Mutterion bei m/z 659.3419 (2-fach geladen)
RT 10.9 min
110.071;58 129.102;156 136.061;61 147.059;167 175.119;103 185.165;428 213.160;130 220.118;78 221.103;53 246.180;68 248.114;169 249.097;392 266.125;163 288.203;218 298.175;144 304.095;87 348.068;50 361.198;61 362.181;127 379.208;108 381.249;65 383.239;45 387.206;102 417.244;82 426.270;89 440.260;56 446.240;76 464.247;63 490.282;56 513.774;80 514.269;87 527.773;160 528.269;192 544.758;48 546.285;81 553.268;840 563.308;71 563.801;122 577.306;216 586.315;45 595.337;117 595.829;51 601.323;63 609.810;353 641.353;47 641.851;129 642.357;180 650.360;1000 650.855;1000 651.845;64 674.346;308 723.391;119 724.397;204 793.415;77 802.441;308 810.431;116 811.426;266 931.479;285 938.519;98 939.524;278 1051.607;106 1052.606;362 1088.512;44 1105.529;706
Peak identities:
175.119,y1
185.165,a2
213.160,b2
288.203,y2
387.206,b3
417.244,y3
544.758,y8-NH3²⁺
546.285,y4
553.268,y8²⁺
609.810,y9²⁺
674.346,y5
802.441,y6
931.479,y7
1088.512,y8-NH3
1105.529,y8
Candidates, best first: {"VIC(pam)EKQEELR": "uncertain", "VLC(pam)EKQEELR": "uncertain"}
Mass alone cannot separate the I and L versions.
Measured neutral mass: 1316.669 Da

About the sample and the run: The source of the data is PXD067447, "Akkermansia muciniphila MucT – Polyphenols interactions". Source organism: Akkermansia muciniphila ATCC BAA-835. Experimental condition: strain: MucT (ATCC BAA-835); material: cells; medium: basal medium; treatment: vehicle control; time: 21 h. Protease for the digest: trypsin. The spectra come from Orbitrap Exploris 480, and fragmentation was by HCD.